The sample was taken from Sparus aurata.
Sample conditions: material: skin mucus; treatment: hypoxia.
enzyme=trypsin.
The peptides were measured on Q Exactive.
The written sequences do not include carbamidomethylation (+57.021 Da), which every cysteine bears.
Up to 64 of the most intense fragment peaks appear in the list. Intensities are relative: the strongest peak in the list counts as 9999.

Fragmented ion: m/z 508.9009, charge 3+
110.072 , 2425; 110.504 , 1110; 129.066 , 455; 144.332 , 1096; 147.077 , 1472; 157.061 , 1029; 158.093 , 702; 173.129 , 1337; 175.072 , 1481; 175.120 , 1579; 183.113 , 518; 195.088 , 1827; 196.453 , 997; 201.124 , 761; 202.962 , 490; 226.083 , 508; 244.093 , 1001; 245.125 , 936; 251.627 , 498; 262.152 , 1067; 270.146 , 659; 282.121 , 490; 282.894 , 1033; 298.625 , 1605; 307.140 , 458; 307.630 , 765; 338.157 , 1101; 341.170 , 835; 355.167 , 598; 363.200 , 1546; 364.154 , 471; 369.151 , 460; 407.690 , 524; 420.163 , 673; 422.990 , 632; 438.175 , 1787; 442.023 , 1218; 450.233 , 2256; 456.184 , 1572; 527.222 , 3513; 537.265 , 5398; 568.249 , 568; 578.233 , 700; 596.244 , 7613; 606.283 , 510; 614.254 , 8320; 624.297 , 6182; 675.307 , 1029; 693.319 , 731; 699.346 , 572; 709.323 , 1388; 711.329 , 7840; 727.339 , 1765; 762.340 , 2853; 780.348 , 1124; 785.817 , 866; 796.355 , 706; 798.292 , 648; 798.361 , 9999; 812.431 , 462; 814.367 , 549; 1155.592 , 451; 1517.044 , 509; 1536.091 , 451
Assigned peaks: 175.120 -> y1; 262.152 -> y2; 363.200 -> y3; 450.233 -> y4; 537.265 -> y5; 624.297 -> y6; 711.329 -> y7; 798.361 -> y8; 195.088 -> b2; 282.121 -> b3; 369.151 -> b4; 456.184 -> b5; 527.222 -> b6; 614.254 -> b7; 307.630 -> b7++; 727.339 -> b8; 814.367 -> b9; 407.690 -> b9++; 158.093 -> y1-NH3; 245.125 -> y2-NH3; 606.283 -> y6-H2O; 693.319 -> y7-H2O; 780.348 -> y8-H2O; 438.175 -> b5-H2O; 596.244 -> b7-H2O; 298.625 -> b7-H2O++; 709.323 -> b8-H2O; 355.167 -> b8-H2O++; 796.355 -> b9-H2O; 699.346 -> a8; 147.077 -> int. SS-CO; 157.061 -> int. SS-H2O; 173.129 -> int. SL-CO; 175.072 -> int. SS; 183.113 -> int. SL-H2O; 201.124 -> int. SL; 110.072 -> imm H
Peptide: HGSSSASLSSSSSTSR (confidence 99%)
PTMs: none
Error: -0.2 ppm
Cleavages seen: 14 of 15
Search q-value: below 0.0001
Protein's organism: Sparus aurata
Neutral mass: 1523.681 Da
Residues whose order the peaks leave open: H1-G2